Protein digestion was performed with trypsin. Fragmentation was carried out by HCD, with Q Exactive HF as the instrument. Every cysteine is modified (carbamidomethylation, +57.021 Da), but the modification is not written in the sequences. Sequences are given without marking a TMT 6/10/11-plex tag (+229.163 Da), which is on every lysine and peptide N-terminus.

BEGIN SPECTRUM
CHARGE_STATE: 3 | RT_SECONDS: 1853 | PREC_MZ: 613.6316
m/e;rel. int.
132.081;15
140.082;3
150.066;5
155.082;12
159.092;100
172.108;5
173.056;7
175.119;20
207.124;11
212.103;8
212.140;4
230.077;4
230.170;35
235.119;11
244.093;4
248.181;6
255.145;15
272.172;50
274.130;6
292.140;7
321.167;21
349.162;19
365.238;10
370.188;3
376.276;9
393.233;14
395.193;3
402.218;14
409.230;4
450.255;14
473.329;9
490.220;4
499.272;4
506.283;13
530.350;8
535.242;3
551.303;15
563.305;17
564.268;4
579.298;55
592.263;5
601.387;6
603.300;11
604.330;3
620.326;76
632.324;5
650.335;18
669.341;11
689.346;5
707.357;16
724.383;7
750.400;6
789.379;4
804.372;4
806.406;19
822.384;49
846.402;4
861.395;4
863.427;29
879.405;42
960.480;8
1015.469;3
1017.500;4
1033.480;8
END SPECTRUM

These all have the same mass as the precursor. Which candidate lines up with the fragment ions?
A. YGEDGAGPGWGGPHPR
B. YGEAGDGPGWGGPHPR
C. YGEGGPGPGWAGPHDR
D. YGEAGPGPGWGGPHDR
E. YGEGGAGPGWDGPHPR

B

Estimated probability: 0.99
Identified fragments: 159.092 imm(W), 620.326 y6+, 579.298 b3+, 272.172 y2+, 822.384 b6+, 879.405 b7+, 230.170 tag ion, 863.427 y8+, 175.119 y1+, 806.406 y7+, 349.162 int. GGPH, 650.335 b4+, 563.305 y5+, 707.357 b5+, 551.303 a3+, 255.145 y2-NH3+, 393.233 b1+, 450.255 b2+, 506.283 y4+, 155.082 int. GP, 207.124 int. PH-CO, 603.300 y6-NH3+, 235.119 int. PH, 365.238 a1+, 212.103 int. GPG, 960.480 y9+, 1033.480 b9+, 173.056 int. GD, 292.140 int. GPH, 632.324 b4-H2O+, 689.346 b5-H2O+, 409.230 y3+, 804.372 b6-H2O+, 230.077 int. GDG, 1017.500 y10+, 244.093 int. AGD, 861.395 b7-H2O+, 846.402 y8-NH3+, 789.379 y7-NH3+, 395.193 y7-NH3++, 1015.469 b9-H2O+